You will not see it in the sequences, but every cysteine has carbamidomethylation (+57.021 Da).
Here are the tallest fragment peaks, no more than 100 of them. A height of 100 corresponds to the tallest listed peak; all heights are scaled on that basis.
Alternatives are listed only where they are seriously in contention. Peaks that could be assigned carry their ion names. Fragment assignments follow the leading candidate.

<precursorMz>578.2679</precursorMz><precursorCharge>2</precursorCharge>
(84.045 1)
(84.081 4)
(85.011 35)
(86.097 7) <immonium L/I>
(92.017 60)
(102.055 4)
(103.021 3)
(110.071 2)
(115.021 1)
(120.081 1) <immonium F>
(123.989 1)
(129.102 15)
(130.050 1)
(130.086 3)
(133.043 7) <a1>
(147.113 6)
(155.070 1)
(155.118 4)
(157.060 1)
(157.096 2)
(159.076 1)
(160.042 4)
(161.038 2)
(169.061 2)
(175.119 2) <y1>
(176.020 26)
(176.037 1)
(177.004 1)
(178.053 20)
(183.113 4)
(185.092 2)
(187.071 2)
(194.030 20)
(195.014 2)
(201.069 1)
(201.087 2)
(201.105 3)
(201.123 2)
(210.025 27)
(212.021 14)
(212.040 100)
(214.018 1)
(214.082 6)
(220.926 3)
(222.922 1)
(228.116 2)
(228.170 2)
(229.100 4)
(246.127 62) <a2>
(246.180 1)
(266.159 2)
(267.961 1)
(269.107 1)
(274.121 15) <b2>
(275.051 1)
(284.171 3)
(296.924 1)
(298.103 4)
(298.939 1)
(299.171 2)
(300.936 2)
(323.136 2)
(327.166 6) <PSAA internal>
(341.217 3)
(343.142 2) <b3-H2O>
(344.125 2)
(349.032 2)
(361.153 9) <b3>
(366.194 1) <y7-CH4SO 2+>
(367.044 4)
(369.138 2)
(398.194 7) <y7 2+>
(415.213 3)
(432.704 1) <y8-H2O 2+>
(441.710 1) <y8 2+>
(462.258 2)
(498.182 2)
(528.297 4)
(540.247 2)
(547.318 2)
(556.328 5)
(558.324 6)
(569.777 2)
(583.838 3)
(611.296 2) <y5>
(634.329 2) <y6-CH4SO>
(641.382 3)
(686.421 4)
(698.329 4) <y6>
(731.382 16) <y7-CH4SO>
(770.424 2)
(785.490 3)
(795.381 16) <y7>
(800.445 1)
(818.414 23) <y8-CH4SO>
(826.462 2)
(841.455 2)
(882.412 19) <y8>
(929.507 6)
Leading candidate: CISPSAAM[Oxidation]FR - firm
Modifications: oxidation on M8
Chemical formula: C48H78N14O15S2
Theoretical neutral mass: 1154.5213 Da
Share of listed intensity explained: 30%
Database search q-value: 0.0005
Neutral mass: 1154.521 Da
Order not shown by the fragments: C1-I2, A6-F9

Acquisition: The proteins had been digested by trypsin. Measured on Q Exactive.